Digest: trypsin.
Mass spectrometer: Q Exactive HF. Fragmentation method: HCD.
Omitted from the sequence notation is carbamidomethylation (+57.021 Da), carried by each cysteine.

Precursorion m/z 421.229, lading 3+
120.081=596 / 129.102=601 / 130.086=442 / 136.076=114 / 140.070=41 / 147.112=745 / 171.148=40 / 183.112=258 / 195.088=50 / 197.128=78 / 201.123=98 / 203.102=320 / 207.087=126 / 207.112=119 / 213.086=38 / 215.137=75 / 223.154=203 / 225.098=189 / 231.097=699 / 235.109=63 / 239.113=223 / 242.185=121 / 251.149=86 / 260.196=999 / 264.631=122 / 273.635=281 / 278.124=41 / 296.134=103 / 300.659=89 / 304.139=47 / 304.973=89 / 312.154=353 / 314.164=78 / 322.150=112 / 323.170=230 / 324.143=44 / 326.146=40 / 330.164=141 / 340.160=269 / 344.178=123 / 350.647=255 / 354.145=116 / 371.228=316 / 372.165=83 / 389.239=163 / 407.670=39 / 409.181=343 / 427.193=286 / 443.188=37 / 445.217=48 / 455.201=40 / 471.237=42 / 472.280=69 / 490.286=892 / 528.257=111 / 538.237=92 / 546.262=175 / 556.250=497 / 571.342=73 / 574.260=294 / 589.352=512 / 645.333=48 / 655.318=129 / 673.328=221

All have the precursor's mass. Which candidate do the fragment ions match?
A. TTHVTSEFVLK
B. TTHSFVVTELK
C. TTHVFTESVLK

B.

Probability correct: 99%
Peak assignments: 147.112: y1; 260.196: y2; 389.239: y3; 490.286: y4; 589.352: y5; 203.102: b2; 340.160: b3; 427.193: b4; 574.260: b5; 673.328: b6; 129.102: y1-H2O; 130.086: y1-NH3; 242.185: y2-H2O; 371.228: y3-H2O; 472.280: y4-H2O; 571.342: y5-H2O; 322.150: b3-H2O; 409.181: b4-H2O; 556.250: b5-H2O; 655.318: b6-H2O; 546.262: a5; 645.333: a6; 183.112: VT-H2O internal; 201.123: VT internal; 207.087: HS-H2O internal; 207.112: SF-CO internal; 213.086: TE-H2O internal; 225.098: HS internal; 231.097: TE internal; 235.109: SF internal; 239.113: TH internal; 312.154: VTE-H2O internal; 326.146: THS internal; 330.164: VTE internal; 344.178: TEL internal; 372.165: HSF internal; 471.237: HSFV internal; 120.081: imm. F